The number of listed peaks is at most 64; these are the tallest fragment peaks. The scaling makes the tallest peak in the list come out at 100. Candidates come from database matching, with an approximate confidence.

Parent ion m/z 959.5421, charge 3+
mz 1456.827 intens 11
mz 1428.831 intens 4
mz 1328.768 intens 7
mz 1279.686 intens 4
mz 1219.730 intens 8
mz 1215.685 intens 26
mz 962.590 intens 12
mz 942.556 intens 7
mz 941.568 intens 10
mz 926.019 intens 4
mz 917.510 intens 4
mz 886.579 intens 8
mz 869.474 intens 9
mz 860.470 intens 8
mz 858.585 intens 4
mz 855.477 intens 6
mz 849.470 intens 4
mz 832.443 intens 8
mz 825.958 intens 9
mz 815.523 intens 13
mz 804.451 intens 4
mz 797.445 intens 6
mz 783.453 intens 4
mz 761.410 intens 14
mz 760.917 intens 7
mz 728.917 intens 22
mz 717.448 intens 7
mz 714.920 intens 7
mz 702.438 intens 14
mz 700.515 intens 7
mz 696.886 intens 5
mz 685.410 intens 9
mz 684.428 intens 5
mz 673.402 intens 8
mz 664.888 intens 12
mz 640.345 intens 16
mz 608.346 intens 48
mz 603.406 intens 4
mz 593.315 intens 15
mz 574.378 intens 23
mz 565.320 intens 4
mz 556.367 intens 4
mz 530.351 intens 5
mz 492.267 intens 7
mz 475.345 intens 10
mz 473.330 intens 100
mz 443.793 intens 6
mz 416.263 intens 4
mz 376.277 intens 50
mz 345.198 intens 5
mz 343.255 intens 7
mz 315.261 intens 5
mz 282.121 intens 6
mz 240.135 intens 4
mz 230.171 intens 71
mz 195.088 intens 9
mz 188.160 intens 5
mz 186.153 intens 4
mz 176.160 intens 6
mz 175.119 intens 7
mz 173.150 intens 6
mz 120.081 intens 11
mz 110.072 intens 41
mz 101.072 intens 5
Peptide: (tmt)-LK(tmt)GEMM(ox)DLQHGSLFLQTPK(tmt)
Probability correct: 0.50
Not ruled out: (tmt)-LK(tmt)GEM(ox)MDLQHGSLFLQTPK(tmt) [0.45]
These differ only in where the modification sits.
Peaks accounted for, taking the likeliest candidate: {"imm(Q)": 101.072, "imm(H)": 110.072, "imm(F)": 120.081, "internal-HG": 195.088, "whole tag": 230.171, "internal-HGS": 282.121, "a1": 315.261, "b1": 343.255, "y1": 376.277, "b4^2": 443.793, "y2": 473.330, "y3-H2O": 556.367, "y3": 574.378, "b7^2": 640.345, "y4-H2O": 684.428, "y4-NH3": 685.410, "b8^2": 696.886, "b2": 700.515, "y4": 702.438, "b9^2": 760.917, "y5": 815.523, "a4": 858.585, "b4": 886.579, "y6": 962.590, "b7-CH4SO": 1215.685, "y9": 1219.730, "b7": 1279.686, "b8-CH4SO": 1328.768, "b9-CH4SO": 1456.827}

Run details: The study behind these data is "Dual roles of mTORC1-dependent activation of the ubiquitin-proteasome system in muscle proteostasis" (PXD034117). In terms of species, the sample is from Mus musculus. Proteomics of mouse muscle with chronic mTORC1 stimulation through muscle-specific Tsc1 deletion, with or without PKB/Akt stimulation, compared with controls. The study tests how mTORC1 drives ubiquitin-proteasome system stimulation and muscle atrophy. Conditions of this sample: material: skeletal muscle. Peptides were generated by digestion with trypsin. Mass spectrometer: Q Exactive HF.